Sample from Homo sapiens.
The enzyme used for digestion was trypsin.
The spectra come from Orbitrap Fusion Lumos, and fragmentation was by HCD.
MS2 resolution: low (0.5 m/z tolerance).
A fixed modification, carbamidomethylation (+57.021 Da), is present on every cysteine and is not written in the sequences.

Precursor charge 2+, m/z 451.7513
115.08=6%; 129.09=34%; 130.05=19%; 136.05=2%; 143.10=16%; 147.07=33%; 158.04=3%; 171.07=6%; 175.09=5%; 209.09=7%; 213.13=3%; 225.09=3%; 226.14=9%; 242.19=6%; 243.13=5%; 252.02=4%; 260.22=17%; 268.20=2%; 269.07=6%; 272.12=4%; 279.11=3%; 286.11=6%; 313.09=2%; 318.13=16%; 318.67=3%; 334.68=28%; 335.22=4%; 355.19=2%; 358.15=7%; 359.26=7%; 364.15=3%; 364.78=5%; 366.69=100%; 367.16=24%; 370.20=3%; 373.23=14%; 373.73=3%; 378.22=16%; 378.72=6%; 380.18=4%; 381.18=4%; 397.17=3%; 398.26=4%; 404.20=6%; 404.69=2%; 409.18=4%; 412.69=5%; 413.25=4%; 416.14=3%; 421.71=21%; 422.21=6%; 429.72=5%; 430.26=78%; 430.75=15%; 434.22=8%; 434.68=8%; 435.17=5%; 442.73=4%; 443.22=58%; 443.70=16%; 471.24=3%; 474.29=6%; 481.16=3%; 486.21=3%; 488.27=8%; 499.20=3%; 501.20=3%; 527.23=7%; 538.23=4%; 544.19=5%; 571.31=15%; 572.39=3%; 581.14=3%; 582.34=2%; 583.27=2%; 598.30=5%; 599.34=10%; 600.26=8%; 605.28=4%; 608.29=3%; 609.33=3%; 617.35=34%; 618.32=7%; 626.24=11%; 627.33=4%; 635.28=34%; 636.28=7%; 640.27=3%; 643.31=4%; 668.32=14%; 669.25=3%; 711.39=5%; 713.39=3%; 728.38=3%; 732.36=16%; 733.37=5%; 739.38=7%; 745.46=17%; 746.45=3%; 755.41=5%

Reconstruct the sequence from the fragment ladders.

For the precursor at m/z 451.7513 in charge state 2+, the neutral mass is 901.488 Da.

y series read C-terminus first; origin at water plus a proton (19.018):
y1 147.07: +128.05 = K/Q
y2 260.22: +113.15 = L/I
y3 359.26: +99.04 = V
y4 488.27: +129.01 = E
y5 617.35: +129.08 = E
y6 745.46: +128.11 = K/Q
Beyond the last y ion, up to the whole peptide (MH+): 157.04 = a stretch of undetermined residues

Series: b; read from: N-terminus; start: a proton (1.007):
b(n) 158.04: +157.03 = a stretch of undetermined residues
b(n) 286.11: +128.07 = K/Q
b(n) 544.19: +258.08 = maybe E + E
b(n) 643.31: +99.12 = V
Step from the last b ion to MH+ less water: 241.17 = a gap that may be K/Q + L/I (this step gives no order)

Putting the steps together: (157.03 Da)(K/Q)EEVL(K/Q). This is not a full sequence. L stands for leucine or isoleucine, which have the same mass.

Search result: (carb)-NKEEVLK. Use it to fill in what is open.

(carb)-N accounts for the 157.03 gap (calc. 157.049).
Its calculated mass is 901.487 Da, and the precursor gives 901.488.

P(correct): 90%
Matched peaks: 147.07 = y1; 260.22 = y2; 359.26 = y3; 488.27 = y4; 617.35 = y5; 745.46 = y6; 373.23 = y6^2+; 158.04 = b1; 286.11 = b2; 544.19 = b4; 643.31 = b5; 129.09 = y1-18; 599.34 = y5-18; 268.20 = b2-18; 269.07 = b2-17; 397.17 = b3-18; 398.26 = b3-17; 527.23 = b4-17; 626.24 = b5-17; 739.38 = b6-17; 443.22 = p-18^2+; 618.32 = y5 M+1; 627.33 = b5-17 M+1; 746.45 = y6 M+1